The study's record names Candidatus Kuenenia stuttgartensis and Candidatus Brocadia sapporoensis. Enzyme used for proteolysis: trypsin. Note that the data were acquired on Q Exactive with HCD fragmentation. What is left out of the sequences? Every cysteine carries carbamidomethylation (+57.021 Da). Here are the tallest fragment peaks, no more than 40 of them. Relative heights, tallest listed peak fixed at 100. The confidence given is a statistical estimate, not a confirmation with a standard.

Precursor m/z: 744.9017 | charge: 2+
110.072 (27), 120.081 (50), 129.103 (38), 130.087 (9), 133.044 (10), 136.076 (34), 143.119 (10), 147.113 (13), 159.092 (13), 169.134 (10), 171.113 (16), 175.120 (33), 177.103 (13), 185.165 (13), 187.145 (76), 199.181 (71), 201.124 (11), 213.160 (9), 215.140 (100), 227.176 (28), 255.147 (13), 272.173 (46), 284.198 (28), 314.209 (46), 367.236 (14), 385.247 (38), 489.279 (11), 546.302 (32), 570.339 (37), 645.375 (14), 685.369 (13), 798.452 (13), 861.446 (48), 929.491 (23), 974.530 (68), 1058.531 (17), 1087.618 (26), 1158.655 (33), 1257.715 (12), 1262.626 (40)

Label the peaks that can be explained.
175.120 is y1 +R, 272.173 is y2 +P, 570.339 is y5 +QGI, 685.369 is y6 +D, 798.452 is y7 +L, 929.491 is y8 +M, 1058.531 is y9 +E, 1262.626 is y11 +GF, 227.176 is b2 +II, 284.198 is b3 +G, 255.147 is y2-17, 199.181 is a2, 120.081 is immonium F

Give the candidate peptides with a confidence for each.
  IIGFEMLDQGIPR 99%

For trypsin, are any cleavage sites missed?
No.

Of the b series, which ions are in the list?
b2 and b3.